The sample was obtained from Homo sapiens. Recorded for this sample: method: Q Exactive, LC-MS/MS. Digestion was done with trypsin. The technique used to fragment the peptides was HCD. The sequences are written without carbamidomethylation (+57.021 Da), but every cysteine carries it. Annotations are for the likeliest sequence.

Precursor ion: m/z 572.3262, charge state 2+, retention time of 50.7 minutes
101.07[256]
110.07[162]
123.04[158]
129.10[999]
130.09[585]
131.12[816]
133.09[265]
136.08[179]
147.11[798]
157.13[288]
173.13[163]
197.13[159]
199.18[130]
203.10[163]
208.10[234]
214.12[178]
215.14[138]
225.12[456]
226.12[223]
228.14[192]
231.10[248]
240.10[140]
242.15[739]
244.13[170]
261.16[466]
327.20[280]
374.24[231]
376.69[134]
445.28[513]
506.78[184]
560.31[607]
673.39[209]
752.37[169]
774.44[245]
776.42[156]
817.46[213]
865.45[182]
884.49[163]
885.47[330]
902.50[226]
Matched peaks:
y1 147.11
y2 261.16
y3 374.24
y4 445.28
y5 560.31
y6 673.39
y7 774.44
y8 902.50
b2 242.15
y1-H2O 129.10
y1-NH3 130.09
y2-NH3 244.13
y8-H2O 884.49
y8-NH3 885.47
y9-H2O^2+ 506.78
b2-NH3 225.12
TL-H2O internal 197.13
TL internal 215.14
LN internal 228.14
immonium Q 101.07
Candidate: LQQTLN(deam)ALNK, probability 99%
PTMs: deamidation on N6; Elemental formula: C49H86N14O17; Precursor error: +7.3 ppm; Intensity explained: 63%; Cleavages seen: 8 of 9; Protein match: Ras GTPase-activating-like protein IQGAP2 (IQGAP2, Q13576); Observed mass: 1142.638 Da; Order not shown by the fragments: L1-Q2